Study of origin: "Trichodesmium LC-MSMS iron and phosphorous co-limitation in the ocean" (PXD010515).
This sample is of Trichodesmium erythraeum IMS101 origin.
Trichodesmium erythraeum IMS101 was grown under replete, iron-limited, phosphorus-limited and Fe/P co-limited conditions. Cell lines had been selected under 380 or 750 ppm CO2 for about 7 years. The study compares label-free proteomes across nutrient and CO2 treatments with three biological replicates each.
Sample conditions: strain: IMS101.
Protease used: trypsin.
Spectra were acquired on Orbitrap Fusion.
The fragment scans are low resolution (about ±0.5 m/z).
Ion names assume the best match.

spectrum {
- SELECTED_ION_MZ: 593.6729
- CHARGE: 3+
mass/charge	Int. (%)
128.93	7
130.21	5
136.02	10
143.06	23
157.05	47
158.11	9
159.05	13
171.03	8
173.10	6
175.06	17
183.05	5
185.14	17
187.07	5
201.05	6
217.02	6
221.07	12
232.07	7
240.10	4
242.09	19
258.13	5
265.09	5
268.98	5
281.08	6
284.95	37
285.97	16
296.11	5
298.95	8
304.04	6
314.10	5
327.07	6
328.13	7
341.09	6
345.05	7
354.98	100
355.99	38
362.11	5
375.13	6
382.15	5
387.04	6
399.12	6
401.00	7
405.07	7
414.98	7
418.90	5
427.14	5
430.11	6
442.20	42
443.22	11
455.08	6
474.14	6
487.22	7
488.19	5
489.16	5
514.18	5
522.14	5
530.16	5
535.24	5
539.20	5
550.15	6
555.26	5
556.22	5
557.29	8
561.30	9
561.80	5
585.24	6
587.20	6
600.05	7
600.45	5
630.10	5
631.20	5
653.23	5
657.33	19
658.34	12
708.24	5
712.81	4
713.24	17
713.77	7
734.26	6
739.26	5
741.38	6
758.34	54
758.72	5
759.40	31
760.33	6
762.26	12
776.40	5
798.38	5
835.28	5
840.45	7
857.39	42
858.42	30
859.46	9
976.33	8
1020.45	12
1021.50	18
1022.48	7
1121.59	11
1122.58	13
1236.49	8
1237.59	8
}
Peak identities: 175.06 = y1, 487.22 = y4, 600.45 = y5, 657.33 = y6, 758.34 = y7, 857.39 = y8, 1020.45 = y9, 1121.59 = y10, 561.30 = y10 2+, 1236.49 = y11, 713.24 = y13 2+, 185.14 = b2, 242.09 = b3, 354.98 = b4, 442.20 = b5, 1021.50 = b10, 1122.58 = b11, 157.05 = a2 or y1-H2O, 136.02 = Y immonium, 443.22 = b5 M+1, 1022.48 = b10 M+1
Interpretation: ALGISTDTYVTGLAKIR [99%]
Calculated monoisotopic mass: 1777.9938 Da; Matched intensity: 44%; Backbone bonds with an ion: 13 of 16; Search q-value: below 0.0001; Protein's organism: Trichodesmium erythraeum; Residues whose order the peaks leave open: A1-L2, A14-I16